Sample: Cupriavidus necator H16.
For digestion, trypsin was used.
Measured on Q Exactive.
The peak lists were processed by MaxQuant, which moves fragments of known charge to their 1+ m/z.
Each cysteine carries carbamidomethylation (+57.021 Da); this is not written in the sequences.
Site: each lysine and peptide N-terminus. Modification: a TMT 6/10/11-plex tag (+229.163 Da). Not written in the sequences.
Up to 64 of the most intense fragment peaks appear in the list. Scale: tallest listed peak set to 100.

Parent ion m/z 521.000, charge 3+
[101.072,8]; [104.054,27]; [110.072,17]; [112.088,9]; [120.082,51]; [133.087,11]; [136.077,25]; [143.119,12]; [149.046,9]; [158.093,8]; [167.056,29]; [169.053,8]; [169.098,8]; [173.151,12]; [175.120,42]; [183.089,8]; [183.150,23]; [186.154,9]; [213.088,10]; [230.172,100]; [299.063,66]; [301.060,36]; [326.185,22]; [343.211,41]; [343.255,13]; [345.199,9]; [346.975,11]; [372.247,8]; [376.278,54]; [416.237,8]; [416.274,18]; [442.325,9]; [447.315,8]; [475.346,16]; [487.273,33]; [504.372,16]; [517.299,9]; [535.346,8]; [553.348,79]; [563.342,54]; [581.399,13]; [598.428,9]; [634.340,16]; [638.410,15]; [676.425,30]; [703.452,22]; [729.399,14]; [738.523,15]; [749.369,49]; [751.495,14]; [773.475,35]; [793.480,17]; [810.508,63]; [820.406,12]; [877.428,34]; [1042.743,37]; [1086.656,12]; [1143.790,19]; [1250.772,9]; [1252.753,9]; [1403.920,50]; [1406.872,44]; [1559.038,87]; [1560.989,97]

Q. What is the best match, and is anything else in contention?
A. LVRPDIYVK
Reliability: 99%
Lower-ranked matches: none

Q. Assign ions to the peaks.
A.
- tag ion, 230.172
- p, 1560.989
- b(5), 810.508
- y(1), 376.278
- Imm-Y, 136.077
- b(5)-NH3, 793.480
- y(2), 475.346
- y(3), 638.410
- y(4), 751.495
- b(1), 343.255
- b(3)-NH3, 581.399
- b(7), 1086.656
- b(2), 442.325
- b(3), 598.428
- Imm-R-NH3, 112.088